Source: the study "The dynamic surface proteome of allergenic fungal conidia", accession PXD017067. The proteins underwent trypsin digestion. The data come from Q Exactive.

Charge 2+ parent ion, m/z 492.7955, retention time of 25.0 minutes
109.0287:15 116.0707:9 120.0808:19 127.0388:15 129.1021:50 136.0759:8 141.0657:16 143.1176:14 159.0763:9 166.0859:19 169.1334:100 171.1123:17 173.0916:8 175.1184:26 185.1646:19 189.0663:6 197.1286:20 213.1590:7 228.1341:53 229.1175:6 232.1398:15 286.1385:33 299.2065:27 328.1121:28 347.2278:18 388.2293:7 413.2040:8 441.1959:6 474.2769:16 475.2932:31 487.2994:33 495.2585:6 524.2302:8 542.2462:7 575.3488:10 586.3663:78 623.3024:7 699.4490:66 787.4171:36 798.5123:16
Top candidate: ADVIVQAIR
Chance of being right: 0.99
Elemental formula: C43H77N13O13; Theoretical neutral mass: 983.5764 Da; Precursor mass error: +0.1 ppm; Cleavages seen: 5 of 8; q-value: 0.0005; Neutral mass: 983.576 Da; Cleavage: one end was not made by the enzyme
Fragment assignments:
159.0763,a2
175.1184,y1
286.1385,b3
487.2994,y4
586.3663,y5
699.4490,y6
798.5123,y7